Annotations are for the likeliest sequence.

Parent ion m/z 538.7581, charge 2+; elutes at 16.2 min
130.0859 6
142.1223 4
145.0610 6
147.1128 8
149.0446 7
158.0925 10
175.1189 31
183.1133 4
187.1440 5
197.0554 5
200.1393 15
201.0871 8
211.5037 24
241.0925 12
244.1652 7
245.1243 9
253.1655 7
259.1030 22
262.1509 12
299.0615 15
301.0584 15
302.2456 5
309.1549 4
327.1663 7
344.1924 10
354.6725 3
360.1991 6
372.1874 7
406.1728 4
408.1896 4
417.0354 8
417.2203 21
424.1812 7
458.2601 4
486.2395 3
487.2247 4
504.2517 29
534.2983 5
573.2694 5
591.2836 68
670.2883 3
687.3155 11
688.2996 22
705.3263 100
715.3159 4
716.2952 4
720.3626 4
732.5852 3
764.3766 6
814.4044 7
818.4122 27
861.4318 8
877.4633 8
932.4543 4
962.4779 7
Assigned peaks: b2 = 145.06 | y1-NH3 = 158.09 | y1 = 175.12 | b3-H2O = 241.09 | b3 = 259.10 | a4 = 344.19 | y3 = 360.20 | b4 = 372.19 | y4 = 417.22 | y5-NH3 = 487.22 | y5 = 504.25 | y6 = 591.28 | y7-H2O = 687.32 | y7-NH3 = 688.30 | y7 = 705.33 | y8 = 818.41 | y9 = 932.45
Interpretation: GSNLNSSGANR - confident
Modified residues: none; Molecular formula: C40H69N17O18; Error: +0.9 ppm; Matched intensity: 60%; Bond coverage: 8 of 10; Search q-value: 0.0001; Protein's organism: Mus musculus; Order not fixed by the main ion series: G1-S2, A9-N10

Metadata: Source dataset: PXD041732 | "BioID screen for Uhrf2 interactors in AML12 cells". Organism: Mus musculus. Sample details: strain: AML12; material: hepatocyte cell line cells; genotype: doxycycline-inducible Uhrf2-BioID; treatment: doxycycline + MG-132; dose: doxycycline 10 ug/ml, MG-132 5 uM; medium: DMEM, 10% FBS, 1% penicillin/streptomycin, 50 uM biotin; extract: streptavidin pull-down of biotinylated proteins. The protease used was trypsin. Acquisition was done on Q Exactive HF.